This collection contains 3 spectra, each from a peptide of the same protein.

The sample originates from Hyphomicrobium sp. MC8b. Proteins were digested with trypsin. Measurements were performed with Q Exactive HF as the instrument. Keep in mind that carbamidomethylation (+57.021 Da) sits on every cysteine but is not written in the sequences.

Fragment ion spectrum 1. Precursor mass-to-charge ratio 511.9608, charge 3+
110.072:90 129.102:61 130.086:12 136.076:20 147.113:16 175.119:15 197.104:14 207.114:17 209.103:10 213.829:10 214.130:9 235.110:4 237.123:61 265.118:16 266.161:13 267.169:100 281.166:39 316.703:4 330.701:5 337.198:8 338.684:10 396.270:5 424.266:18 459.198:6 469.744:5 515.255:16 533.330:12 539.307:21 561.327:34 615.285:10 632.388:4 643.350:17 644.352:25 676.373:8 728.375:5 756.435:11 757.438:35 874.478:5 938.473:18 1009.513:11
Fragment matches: immonium H at 110.072; y1-H2O at 129.102; y1-NH3 at 130.086; immonium Y at 136.076; y1 at 147.113; b2-NH3 at 197.104; b2 at 214.130; b5^2 at 281.166; b6^2 at 330.701; int AHK at 337.198; a4 at 396.270; b4 at 424.266; b8^2 at 469.744; a5 at 533.330; b5 at 561.327; y7 at 874.478; b9 at 1009.513
Call: GRPLHVYDAHKLK
Assignment confidence: 0.99
Other possibilities: nothing close

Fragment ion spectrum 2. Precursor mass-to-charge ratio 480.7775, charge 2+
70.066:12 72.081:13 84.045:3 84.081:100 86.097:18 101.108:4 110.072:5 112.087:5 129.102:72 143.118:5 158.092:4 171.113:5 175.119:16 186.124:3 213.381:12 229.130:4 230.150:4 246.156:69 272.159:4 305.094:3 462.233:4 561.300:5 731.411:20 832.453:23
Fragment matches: immonium V at 72.081; immonium K-NH3 at 84.081; immonium L/I at 86.097; a1 at 101.108; immonium R-NH3 at 112.087; int GL-CO at 143.118; y1-NH3 at 158.092; int GL at 171.113; y1 at 175.119; y2-NH3 at 229.130; b2 at 230.150; y2 at 246.156; int TGL at 272.159; y4 at 462.233; y5 at 561.300; y7 at 731.411; y8 at 832.453
Call: KTGLVTDAR
Assignment confidence: 0.99
Other possibilities: nothing close

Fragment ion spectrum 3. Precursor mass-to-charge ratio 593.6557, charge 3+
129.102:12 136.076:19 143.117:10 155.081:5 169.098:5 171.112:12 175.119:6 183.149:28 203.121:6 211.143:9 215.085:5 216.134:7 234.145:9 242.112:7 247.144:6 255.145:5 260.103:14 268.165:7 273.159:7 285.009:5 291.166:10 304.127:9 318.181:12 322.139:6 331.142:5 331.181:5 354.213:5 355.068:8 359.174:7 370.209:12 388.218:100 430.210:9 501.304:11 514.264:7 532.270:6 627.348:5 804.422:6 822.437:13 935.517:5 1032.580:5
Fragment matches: y1-H2O at 129.102; immonium Y at 136.076; int VA-CO at 143.117; int PG at 155.081; int AP at 169.098; int VA at 171.112; int PL-CO at 183.149; int PL at 211.143; y2-H2O at 216.134; y2 at 234.145; int PGS at 242.112; int VF at 247.144; b3 at 260.103; int PLG at 268.165; y3 at 291.166; int GTY-H2O at 304.127; int AVF at 318.181; int GTY at 322.139; a4 at 331.181; b4 at 359.174; y4-H2O at 370.209; y4 at 388.218; b5 at 430.210; y5 at 501.304; y8-H2O at 804.422; y8 at 822.437; y9 at 935.517; y10 at 1032.580
Call: AGMVAVFAPLGTYIPGSK
Assignment confidence: 0.99
Other possibilities: nothing close

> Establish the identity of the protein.
Phenylalanine--tRNA ligase beta subunit (pheT, N0AZK7, Hyphomicrobium denitrificans).

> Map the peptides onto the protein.
AGMVAVFAPLGTYIPGSK (87-104), GRPLHVYDAHKLK (269-281), KTGLVTDAR (357-365).

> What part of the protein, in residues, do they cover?
The protein has 810 residues and they cover 40 of them (5%).